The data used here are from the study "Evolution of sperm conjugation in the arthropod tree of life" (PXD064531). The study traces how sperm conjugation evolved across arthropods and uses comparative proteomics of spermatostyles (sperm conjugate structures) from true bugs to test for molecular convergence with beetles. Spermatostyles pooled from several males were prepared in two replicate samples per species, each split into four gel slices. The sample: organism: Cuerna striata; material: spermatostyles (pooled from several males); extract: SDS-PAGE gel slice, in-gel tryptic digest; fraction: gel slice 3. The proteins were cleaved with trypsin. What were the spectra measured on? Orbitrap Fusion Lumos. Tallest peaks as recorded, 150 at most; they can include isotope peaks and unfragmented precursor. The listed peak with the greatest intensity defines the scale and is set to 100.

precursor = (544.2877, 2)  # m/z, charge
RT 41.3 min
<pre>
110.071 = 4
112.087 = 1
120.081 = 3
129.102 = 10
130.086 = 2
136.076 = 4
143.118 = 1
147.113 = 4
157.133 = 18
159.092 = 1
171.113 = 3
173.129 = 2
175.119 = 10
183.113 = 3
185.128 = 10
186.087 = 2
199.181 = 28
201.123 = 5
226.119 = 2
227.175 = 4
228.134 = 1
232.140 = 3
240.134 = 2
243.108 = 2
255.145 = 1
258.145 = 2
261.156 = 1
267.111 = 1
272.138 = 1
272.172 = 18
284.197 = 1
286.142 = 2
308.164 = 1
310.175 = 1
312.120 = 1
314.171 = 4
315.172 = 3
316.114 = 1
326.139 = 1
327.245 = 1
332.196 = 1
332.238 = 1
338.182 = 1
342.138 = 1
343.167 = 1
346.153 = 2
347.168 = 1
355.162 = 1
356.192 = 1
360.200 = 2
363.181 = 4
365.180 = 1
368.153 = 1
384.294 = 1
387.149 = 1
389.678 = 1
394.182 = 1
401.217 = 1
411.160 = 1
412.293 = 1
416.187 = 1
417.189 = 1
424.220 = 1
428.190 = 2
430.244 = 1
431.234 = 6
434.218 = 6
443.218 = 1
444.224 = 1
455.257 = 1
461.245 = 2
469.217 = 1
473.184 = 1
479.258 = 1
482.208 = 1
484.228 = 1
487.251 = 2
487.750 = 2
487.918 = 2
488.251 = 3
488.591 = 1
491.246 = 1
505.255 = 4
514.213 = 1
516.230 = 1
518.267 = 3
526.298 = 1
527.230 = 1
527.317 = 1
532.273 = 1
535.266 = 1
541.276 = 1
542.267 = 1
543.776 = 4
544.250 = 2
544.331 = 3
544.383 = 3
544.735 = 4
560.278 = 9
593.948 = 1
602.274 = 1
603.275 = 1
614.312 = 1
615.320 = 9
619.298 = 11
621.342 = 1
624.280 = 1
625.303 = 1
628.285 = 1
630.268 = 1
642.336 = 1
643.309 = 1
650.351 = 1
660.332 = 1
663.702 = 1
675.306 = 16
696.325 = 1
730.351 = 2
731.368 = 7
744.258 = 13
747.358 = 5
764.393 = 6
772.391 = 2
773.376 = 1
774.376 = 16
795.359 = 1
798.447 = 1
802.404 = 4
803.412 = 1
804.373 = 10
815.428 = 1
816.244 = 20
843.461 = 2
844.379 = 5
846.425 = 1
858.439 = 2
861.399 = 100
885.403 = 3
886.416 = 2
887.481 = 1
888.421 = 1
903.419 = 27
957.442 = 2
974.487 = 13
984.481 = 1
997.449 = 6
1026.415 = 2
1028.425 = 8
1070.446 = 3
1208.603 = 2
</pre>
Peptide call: IIGGQNAAMGR
Estimated confidence: very high
Lower-ranked matches: -
Modified residues: none; Share of listed intensity explained: 38%; Backbone bonds with an ion: 10 of 10; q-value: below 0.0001
Fragment assignments: Imm-R-NH3 = 112.09 | int. IG-CO = 143.12 | int. IG = 171.11 | y1 = 175.12 | int. GQ = 186.09 | a2 = 199.18 | b2 = 227.18 | int. IGG = 228.13 | y2 = 232.14 | int. QN = 243.11 | b3 = 284.20 | y3-NH3 = 346.15 | int. IGGQ = 356.19 | y3 = 363.18 | y8-NH3^2+ = 394.18 | y4 = 434.22 | y10^2+ = 487.75 | y5 = 505.26 | y6-NH3 = 602.27 | y6-NH3 isotope = 603.28 | y6 = 619.30 | y7 = 747.36 | y8 = 804.37 | y9-NH3 = 844.38 | y9 = 861.40 | y10 = 974.49